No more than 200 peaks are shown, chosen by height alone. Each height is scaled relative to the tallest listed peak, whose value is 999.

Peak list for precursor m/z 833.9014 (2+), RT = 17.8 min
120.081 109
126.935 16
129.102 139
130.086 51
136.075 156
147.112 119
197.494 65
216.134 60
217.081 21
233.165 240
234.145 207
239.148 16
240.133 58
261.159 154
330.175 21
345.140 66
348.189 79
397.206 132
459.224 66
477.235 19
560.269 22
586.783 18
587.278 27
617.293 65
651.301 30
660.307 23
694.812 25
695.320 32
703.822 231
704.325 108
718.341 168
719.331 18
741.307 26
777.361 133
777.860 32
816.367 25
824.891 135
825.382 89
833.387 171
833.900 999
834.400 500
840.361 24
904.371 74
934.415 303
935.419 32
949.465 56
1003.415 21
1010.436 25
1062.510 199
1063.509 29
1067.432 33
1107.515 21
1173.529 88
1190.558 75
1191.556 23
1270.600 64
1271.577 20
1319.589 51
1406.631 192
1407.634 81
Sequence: LFSEQKTDTGYYSK (very high, 99%)
Mods: none | Calculated monoisotopic mass: 1665.7886 Da | Error: -0.2 ppm | Share of listed intensity explained: 90% | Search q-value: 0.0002 | Precursor neutral mass: 1665.788 Da
Annotated peaks:
120.08  immonium F
129.10  y1-H2O
130.09  y1-NH3
136.08  immonium Y
147.11  y1
216.13  y2-H2O
217.08  internal SE
233.17  a2
234.15  y2
261.16  b2
330.18  b3-H2O
345.14  internal SEQ
348.19  b3
397.21  y3
459.22  b4-H2O
477.24  b4
560.27  y4
586.78  y10-H2O^2
587.28  b5-H2O
617.29  y5
651.30  y11-H2O^2
660.31  y11^2
694.81  y12-H2O^2
695.32  y12-NH3^2
703.82  y12^2
704.33  y12^2 13C
718.34  y6
777.36  y13^2
777.86  y13^2 13C
824.89  precursor-H2O^2
825.38  precursor-NH3^2
833.90  precursor^2
834.40  precursor^2 13C
934.42  y8
935.42  y8 13C
949.47  b8
1062.51  y9
1063.51  y9 13C
1107.52  b10
1173.53  y10-NH3
1190.56  y10
1191.56  y10 13C
1270.60  b11
1319.59  y11
1406.63  y12
1407.63  y12 13C

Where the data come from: The proteins had been digested by trypsin. Precursor fragmentation: HCD.